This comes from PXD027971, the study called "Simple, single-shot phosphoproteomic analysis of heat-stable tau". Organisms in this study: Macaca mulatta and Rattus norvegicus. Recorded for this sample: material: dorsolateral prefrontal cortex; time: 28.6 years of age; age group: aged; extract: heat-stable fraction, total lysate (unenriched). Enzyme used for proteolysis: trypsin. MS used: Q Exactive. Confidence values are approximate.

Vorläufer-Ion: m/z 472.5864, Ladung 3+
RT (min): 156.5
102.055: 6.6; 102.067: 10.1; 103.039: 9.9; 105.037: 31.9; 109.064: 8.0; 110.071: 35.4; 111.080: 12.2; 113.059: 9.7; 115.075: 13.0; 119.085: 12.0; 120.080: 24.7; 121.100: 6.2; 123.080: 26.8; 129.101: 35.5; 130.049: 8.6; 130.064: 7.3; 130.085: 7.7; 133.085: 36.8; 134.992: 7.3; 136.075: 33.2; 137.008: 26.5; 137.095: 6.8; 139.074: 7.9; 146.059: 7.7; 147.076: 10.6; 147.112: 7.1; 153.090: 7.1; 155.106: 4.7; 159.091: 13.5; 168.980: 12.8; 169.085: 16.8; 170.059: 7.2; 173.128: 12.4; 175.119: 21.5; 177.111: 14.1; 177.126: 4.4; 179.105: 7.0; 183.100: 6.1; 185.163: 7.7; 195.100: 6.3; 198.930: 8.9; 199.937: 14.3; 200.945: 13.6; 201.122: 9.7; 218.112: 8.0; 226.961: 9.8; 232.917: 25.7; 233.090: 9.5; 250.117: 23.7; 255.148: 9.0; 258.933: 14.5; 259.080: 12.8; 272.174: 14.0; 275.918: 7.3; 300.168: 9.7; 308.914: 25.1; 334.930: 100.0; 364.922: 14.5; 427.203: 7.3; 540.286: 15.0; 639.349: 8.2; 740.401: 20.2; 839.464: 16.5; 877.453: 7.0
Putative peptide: NYWLVTVLHDR
Est. probability: 99%
Alternatives: none close
Modifications: none
Formula: C66H98N18O17
Theoretical neutral mass: 1414.7357 Da
Explained intensity: 20%
Measured neutral mass: 1414.737 Da
Ion assignments:
* 110.071 = imm H
* 136.075 = imm Y
* 159.091 = imm W
* 175.119 = y1
* 250.117 = a2
* 427.203 = y3
* 540.286 = y4
* 639.349 = y5
* 740.401 = y6
* 839.464 = y7